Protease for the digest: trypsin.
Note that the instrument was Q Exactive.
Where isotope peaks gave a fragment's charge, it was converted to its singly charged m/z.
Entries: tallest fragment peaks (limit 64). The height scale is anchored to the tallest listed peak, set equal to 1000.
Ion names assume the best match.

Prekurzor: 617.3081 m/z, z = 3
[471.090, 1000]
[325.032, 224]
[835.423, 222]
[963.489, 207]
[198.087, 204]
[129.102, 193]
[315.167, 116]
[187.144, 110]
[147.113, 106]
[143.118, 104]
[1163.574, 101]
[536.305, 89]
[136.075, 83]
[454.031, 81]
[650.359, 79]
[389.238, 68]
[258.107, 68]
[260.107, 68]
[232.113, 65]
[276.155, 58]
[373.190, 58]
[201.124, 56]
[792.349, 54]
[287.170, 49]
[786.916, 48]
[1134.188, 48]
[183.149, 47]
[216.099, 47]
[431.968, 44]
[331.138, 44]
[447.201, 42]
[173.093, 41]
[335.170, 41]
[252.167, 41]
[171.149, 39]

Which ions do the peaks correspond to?
129.102 -> y1-H2O, 147.113 -> y1, 198.087 -> b3-H2O, 216.099 -> b3, 258.107 -> internal AEG, 276.155 -> y2, 287.170 -> a4, 315.167 -> b4, 373.190 -> internal VIC(cam), 389.238 -> y3, 447.201 -> internal GQNF, 536.305 -> y4, 650.359 -> y5, 835.423 -> y7, 963.489 -> y9, 1163.574 -> y11

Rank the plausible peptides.
GSAVIC(cam)VAEGAGQNFLEK 99%

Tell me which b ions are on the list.
b3 and b4.

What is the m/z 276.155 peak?
m/z 276.155 = y2; the last 2 residues (EK), charge 1+.

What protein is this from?
ATP-dependent 6-phosphofructokinase 5, chloroplastic (PFK5, Q8VYN6), residues 400 to 417 (not unique: other genes encoding it, 1).

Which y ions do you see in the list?
y1, y2, y3, y4, y5, y7, y9 and y11.